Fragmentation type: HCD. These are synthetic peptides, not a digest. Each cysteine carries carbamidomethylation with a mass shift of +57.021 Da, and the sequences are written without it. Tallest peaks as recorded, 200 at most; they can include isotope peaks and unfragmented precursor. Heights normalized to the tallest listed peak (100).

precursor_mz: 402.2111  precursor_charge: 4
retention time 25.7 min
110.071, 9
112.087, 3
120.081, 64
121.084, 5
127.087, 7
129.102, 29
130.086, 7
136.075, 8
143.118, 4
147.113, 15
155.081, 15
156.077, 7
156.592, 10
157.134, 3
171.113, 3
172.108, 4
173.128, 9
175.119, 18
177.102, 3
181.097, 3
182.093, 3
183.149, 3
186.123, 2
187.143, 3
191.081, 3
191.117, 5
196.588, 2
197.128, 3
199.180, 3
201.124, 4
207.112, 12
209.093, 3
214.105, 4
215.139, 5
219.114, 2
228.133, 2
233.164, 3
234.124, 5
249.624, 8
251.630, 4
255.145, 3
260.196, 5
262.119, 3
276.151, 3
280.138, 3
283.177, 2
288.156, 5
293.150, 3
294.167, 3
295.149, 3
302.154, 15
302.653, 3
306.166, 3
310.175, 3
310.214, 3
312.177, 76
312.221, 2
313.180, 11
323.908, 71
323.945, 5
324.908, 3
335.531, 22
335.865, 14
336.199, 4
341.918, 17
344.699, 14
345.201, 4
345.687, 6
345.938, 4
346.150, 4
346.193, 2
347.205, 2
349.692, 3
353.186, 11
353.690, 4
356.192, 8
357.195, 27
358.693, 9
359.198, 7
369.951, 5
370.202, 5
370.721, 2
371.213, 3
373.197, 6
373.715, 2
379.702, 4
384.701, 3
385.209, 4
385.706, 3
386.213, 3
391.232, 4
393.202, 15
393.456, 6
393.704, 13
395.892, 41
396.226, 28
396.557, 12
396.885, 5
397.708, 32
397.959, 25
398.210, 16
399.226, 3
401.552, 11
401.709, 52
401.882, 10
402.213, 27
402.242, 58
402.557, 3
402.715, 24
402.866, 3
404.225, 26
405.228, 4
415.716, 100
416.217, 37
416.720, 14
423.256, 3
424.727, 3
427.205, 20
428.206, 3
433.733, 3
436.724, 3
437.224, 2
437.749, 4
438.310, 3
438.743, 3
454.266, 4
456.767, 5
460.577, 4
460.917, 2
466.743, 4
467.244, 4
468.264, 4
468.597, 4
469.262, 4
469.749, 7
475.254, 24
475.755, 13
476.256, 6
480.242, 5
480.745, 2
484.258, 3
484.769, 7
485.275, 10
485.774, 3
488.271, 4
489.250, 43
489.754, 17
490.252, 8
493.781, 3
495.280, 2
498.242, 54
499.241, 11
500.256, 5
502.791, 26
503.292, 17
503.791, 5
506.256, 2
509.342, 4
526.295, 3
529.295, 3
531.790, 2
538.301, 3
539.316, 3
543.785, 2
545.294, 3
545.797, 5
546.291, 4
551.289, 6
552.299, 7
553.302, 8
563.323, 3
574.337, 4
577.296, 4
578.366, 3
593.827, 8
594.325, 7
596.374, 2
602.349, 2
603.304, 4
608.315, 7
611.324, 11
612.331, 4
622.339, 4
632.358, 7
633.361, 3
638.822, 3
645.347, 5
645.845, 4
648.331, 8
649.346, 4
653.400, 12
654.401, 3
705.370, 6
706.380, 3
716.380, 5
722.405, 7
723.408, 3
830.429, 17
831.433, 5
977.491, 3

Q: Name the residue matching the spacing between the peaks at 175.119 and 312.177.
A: Gap: 137.058 | Match: histidine (H) | Residue mass: 137.059

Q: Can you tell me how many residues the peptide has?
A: Peptide length = 13 residues.

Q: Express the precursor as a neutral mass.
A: 1604.815 Da, the result of (m/z minus 1.00728) times 4.

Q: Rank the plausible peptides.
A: EPHRTLNFLADHR (high, 99%)

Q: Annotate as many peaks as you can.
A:
* 175.119 = y1
* 312.177 = y2
* 156.592 = y2^2
* 427.205 = y3
* 214.105 = y3^2
* 498.242 = y4
* 249.624 = y4^2
* 611.324 = y5
* 306.166 = y5^2
* 379.702 = y6^2
* 436.724 = y7^2
* 543.785 = y9^2
* 460.577 = y11^3
* 345.687 = y11^4
* 369.951 = y12^4
* 424.727 = b7^2
* 370.202 = b9^3
* 294.167 = y2-H2O
* 295.149 = y2-NH3
* 484.258 = y8-H2O^2
* 209.093 = b2-H2O
* 346.150 = b3-H2O
* 251.630 = b4-H2O^2
* 603.304 = b5-H2O
* 302.154 = b5-H2O^2
* 716.380 = b6-H2O
* 358.693 = b6-H2O^2
* 830.429 = b7-H2O
* 415.716 = b7-H2O^2
* 977.491 = b8-H2O
* 489.250 = b8-H2O^2
* 545.797 = b9-H2O^2
* 546.291 = b9-NH3^2
* 638.822 = b11-H2O^2
* 397.708 = precursor-H2O^4
* 397.959 = precursor-NH3^4
* 402.213 = precursor^4
* 187.143 = internal TL-CO
* 197.128 = internal TL-H2O
* 215.139 = internal TL
* 228.133 = internal LN
* 234.124 = internal NF-CO
* 262.119 = internal NF
* 110.071 = immonium H
* 112.087 = immonium R-NH3
* 120.081 = immonium F
* 121.084 = immonium F M+1
* 302.653 = b5-H2O^2 M+1
* 313.180 = y2 M+1
* 345.938 = y11^4 M+1
* 398.210 = precursor-NH3^4 M+1
* 416.217 = b7-H2O^2 M+1
* 416.720 = b7-H2O^2 M+2
* 428.206 = y3 M+1
* 437.224 = y7^2 M+1
* 489.754 = b8-H2O^2 M+1
* 490.252 = b8-H2O^2 M+2
* 499.241 = y4 M+1
* 612.331 = y5 M+1
* 831.433 = b7-H2O M+1